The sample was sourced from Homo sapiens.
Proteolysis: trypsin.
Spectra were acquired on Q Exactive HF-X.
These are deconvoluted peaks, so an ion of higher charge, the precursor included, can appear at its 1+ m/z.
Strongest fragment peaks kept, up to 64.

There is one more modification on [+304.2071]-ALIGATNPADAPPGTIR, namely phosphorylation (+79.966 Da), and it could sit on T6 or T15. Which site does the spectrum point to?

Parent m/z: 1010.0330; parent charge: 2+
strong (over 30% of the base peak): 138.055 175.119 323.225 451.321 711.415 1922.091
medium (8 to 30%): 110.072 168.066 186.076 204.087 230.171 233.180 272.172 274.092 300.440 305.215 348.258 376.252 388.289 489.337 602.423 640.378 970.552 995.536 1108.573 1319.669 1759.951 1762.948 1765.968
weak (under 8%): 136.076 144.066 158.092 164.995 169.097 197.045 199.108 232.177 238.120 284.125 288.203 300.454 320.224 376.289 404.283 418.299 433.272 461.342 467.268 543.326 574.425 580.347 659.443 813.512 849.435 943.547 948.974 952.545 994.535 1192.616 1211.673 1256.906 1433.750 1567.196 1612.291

Result: site T6, [+304.2071]-ALIGAT[+79.9663]NPADAPPGTIR. On the basis of y6 at 640.378, y7 at 711.415 and y11 at 1108.573, the site that fits is T6, not T15.

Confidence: 99%
Peaks accounted for: 175.119 (y1 +R); 288.203 (y2 +I); 543.326 (y5 +PGT); 640.378 (y6 +P); 711.415 (y7 +A); 994.535 (y10 +PAD); 1108.573 (y11 +N); 376.252 (b1 +[+304.2071]-A); 489.337 (b2 +L); 602.423 (b3 +I); 659.443 (b4 +G); 158.092 (y1-NH3); 1319.669 (y14-H3PO4); 813.512 (b6-H3PO4); 348.258 (a1); 461.342 (a2); 574.425 (a3); 284.125 (PAD internal); 305.215 (whole tag)